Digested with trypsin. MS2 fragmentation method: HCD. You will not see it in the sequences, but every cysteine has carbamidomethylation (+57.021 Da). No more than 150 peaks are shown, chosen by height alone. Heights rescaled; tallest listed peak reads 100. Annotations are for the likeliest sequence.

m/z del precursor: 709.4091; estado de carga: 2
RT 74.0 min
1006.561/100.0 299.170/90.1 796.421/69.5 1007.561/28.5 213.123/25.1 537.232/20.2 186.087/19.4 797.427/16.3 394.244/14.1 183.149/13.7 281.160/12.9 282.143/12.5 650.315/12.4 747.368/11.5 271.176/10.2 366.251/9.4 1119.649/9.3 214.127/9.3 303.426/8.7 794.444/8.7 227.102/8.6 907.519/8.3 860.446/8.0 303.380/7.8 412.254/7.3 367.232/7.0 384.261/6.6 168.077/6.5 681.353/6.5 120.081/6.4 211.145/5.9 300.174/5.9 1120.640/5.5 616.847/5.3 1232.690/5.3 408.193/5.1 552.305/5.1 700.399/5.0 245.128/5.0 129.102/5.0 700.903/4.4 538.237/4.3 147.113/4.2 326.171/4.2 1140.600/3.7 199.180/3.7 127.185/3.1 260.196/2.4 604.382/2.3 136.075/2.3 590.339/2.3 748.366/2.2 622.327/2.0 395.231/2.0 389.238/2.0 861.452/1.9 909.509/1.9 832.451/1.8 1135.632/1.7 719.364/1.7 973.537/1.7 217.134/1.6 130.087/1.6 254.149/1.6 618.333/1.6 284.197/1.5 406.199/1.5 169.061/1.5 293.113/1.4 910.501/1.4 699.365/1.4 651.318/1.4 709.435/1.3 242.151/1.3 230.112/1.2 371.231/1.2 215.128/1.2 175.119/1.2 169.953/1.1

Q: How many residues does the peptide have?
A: Number of residues: 12.

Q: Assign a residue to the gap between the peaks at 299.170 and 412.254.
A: Observed difference: 113.084. Matching residue: leucine or isoleucine (L/I). Residue mass: 113.084.

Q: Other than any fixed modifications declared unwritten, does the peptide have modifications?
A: None.

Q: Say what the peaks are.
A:
147.11,y1
260.20,y2
389.24,y3
552.31,y4
699.37,y5
796.42,y6
909.51,y7
1006.56,y8
1119.65,y9
186.09,b2
299.17,b3
412.25,b4
129.10,y1-18
130.09,y1-17
371.23,y3-18
681.35,y5-18
168.08,b2-18
169.06,b2-17
281.16,b3-18
282.14,b3-17
394.24,b4-18
395.23,b4-17
604.38,b6-18
1140.60,b10-18
271.18,a3
384.26,a4
700.40,parent-18^2
183.15,internal IP-28
211.15,internal IP
217.13,internal PF-28
245.13,internal PF
284.20,internal GLI
293.11,internal YE
406.20,internal YEI
408.19,internal PFY
537.23,internal PFYE
650.32,internal PFYEI
747.37,internal PIPFYE
120.08,Imm-F
136.08,Imm-Y
300.17,b3 13C
538.24,internal PFYE 13C
651.32,internal PFYEI 13C
700.90,parent-18^2 13C
748.37,internal PIPFYE 13C
797.43,y6 13C
1007.56,y8 13C

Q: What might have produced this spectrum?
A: QGLIPIPFYEIK
ID confidence: 99%
Lower-ranked matches: -
Probable co-eluting peptide: VSPEVLLYELTR (2+), giving y1 175.12, y6 794.44, y7 907.52, y9 1135.63, y10 1232.69